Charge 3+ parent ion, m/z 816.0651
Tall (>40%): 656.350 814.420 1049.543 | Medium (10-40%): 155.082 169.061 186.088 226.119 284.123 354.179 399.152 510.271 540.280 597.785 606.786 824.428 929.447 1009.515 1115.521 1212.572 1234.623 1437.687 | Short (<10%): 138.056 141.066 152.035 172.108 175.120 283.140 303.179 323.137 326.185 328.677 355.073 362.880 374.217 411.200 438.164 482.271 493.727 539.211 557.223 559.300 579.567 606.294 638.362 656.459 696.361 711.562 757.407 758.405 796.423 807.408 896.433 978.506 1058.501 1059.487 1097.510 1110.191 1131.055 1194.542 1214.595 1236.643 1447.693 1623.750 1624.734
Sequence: GQPGAQGVKGEPGAPGEN(deam)GTPGQAGAR - 99%
Monoisotopic mass: 2445.1633 Da; Cleavages seen: 16 of 26; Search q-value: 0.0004; From protein: Collagen alpha-2(I) chain (Col1a2, Q01149); Position in protein: 196-222; Organism: Mus musculus; Precursor neutral mass: 2445.173 Da
Interpreted peaks:
175.120,y1
303.179,y3
374.217,y4
559.300,y6
656.350,y7
328.677,y7²⁺
757.407,y8
814.420,y9
929.447,y10
1058.501,y11
1115.521,y12
1212.572,y13
606.786,y13²⁺
1437.687,y16
1623.750,y18
1131.055,y25²⁺
186.088,b2
283.140,b3
411.200,b5
1009.515,b11
1234.623,b14
1097.510,y12-H2O
1194.542,y13-H2O
597.785,y13-H2O²⁺
169.061,b2-NH3
323.137,b4-NH3
155.082,int. PG
226.119,int. QP
284.123,int. GEP
354.179,int. QPGA
399.152,int. PGEN(deam)
510.271,int. PGAQGV
557.223,int. PGEN(deam)GT

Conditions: Sample organism: Mus musculus. Proteins were cut into peptides with trypsin. Fragmentation by HCD; spectra measured on Q Exactive.